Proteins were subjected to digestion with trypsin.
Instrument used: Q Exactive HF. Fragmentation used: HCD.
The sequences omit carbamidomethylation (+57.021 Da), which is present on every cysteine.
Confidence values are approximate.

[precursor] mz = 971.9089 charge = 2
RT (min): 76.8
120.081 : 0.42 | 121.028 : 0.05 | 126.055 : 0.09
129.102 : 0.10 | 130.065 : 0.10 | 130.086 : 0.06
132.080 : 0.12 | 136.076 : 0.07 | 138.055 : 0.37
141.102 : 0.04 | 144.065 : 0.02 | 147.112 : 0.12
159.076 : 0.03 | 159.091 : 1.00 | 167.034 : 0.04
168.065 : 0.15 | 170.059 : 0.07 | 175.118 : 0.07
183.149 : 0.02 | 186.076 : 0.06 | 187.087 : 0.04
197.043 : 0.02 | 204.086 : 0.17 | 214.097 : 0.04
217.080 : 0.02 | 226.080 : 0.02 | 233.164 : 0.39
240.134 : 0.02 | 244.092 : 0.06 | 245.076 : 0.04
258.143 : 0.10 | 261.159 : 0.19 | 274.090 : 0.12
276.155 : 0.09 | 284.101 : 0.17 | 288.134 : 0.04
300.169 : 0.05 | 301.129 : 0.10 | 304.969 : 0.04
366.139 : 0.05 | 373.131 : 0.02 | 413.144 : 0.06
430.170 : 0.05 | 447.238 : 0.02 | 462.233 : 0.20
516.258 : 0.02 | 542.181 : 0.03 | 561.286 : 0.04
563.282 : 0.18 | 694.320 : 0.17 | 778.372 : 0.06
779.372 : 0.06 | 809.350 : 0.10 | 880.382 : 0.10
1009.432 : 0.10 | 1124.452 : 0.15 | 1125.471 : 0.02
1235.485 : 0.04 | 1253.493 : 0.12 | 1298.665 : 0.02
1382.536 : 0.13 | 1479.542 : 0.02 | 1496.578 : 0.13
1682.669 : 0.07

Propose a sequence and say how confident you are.
FLWNEEDEADMTWEK
Assignment confidence: 99%
Other contenders: nothing close

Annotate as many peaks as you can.
120.08 imm. F; 129.10 y1-H2O; 130.09 y1-NH3; 147.11 y1; 159.09 imm. W; 217.08 int. ED-CO; 226.08 int. NE-H2O; 233.16 a2; 244.09 int. NE; 245.08 int. ED; 258.14 y2-H2O; 261.16 b2; 276.16 y2; 288.13 int. TW; 300.17 int. LW; 301.13 int. WN; 430.17 int. WNE; 447.24 b3; 462.23 y3; 561.29 b4; 563.28 y4; 694.32 y5; 809.35 y6; 880.38 y7; 1009.43 y8; 1124.45 y9; 1235.49 y10-H2O; 1253.49 y10; 1382.54 y11; 1479.54 y12-NH3; 1496.58 y12; 1682.67 y13

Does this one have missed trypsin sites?
Zero missed sites.

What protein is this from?
Protein FRA10AC1 homolog (Fra10ac1, Q8BP78), residues 115 to 129.

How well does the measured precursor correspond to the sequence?
The m/z calculates to 971.9118, so the error is -3.0 ppm.

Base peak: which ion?
The identity of the m/z 159.091 peak is imm. W: the immonium ion of tryptophan.